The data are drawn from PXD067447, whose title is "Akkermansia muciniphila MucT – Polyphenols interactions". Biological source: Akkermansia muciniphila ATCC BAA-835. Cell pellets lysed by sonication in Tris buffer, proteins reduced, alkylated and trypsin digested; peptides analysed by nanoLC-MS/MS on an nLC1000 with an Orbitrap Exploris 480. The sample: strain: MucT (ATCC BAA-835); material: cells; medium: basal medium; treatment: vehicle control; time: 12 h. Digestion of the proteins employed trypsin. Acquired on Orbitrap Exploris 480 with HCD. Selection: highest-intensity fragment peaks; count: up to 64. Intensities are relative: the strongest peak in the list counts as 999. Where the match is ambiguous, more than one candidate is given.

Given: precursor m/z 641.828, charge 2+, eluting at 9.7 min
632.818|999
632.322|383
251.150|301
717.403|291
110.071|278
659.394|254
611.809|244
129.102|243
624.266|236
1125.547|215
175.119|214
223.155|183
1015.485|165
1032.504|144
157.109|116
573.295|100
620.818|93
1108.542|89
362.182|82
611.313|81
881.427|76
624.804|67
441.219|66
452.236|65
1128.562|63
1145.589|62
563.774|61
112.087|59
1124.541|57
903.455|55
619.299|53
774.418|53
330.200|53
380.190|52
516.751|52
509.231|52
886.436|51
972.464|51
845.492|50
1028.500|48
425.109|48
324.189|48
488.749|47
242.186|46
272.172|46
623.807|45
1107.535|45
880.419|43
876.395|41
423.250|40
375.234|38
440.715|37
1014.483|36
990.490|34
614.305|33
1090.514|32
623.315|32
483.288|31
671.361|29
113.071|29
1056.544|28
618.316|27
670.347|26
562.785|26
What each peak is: 632.818 -> precursor-H2O(2+), 251.150 -> b2, 110.071 -> imm(H), 659.394 -> y6, 624.266 -> b5, 175.119 -> y1, 223.155 -> a2, 1015.485 -> y9-NH3, 1032.504 -> y9, 157.109 -> y1-H2O, 573.295 -> y10(2+), 1108.542 -> b10, 362.182 -> b3-H2O, 452.236 -> y8(2+), 1128.562 -> y10-NH3, 1145.589 -> y10, 112.087 -> imm(R-NH3), 903.455 -> y8, 774.418 -> y7, 330.200 -> y6(2+), 380.190 -> b3, 516.751 -> y9(2+), 509.231 -> b4, 886.436 -> y8-NH3, 375.234 -> y3, 1014.483 -> y9-H2O, 1090.514 -> b10-H2O
Candidate: HLEEDAGRLSR (confident)
Mods: none
Chemical formula: C52H87N19O19
Explained intensity: 58%
Protein's organism: Akkermansia muciniphila
Measured neutral mass: 1281.641 Da
Order taken from the database: A6-R8, L9-S10